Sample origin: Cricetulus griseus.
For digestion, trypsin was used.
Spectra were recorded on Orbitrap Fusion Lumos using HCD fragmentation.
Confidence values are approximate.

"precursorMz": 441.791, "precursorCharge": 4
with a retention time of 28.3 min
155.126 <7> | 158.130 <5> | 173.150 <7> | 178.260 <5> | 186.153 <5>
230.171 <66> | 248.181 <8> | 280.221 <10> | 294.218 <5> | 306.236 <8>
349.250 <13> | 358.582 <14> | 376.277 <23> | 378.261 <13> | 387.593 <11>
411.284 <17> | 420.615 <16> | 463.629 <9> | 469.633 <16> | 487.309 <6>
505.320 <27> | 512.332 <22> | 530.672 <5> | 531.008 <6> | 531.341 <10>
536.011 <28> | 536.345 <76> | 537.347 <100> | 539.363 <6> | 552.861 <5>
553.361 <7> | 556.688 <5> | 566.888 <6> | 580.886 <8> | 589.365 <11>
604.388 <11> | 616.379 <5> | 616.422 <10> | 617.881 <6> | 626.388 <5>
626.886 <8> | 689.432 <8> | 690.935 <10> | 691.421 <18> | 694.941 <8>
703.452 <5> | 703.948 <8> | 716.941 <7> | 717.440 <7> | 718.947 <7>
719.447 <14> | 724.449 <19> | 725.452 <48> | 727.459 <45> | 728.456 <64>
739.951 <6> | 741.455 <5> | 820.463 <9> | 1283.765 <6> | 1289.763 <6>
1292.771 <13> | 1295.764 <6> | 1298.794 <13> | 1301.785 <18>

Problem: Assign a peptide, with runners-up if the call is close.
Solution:
1. [TMT6plex]-K[TMT6plex]K[TMT6plex]ESVEK[TMT6plex] (0.99)

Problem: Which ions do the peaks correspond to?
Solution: y1 (376.28); y2 (505.32); y3 (604.39); y4 (691.42); y5 (820.46); y6²⁺ (589.37); b1²⁺ (294.22); b3³⁺ (358.58); b4²⁺ (580.89); b4³⁺ (387.59); b5³⁺ (420.62); b6²⁺ (694.94); b6³⁺ (463.63); y2-H2O (487.31); cleaved tag (230.17)